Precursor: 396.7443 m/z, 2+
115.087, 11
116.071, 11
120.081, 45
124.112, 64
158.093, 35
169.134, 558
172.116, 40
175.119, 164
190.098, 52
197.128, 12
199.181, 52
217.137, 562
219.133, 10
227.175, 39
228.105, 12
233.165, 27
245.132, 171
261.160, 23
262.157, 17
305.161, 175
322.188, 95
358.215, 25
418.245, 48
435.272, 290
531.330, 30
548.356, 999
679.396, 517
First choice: IMIIFR
Match probability: 50%
Also possible: IMILFR (confidence 50%)
Leucine and isoleucine cannot be told apart here.
Ions assigned for the leading candidate:
y1: 175.12
y2: 322.19
y3: 435.27
y4: 548.36
y5: 679.40
b2: 245.13
b3: 358.22
y1-NH3: 158.09
y2-NH3: 305.16
y3-NH3: 418.25
y4-NH3: 531.33
a2: 217.14
internal II-CO: 199.18
internal II: 227.18
internal IF-CO: 233.17
internal IF: 261.16
immonium F: 120.08

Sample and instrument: Biological source: Homo sapiens. Digest: trypsin. Precursors were fragmented using HCD.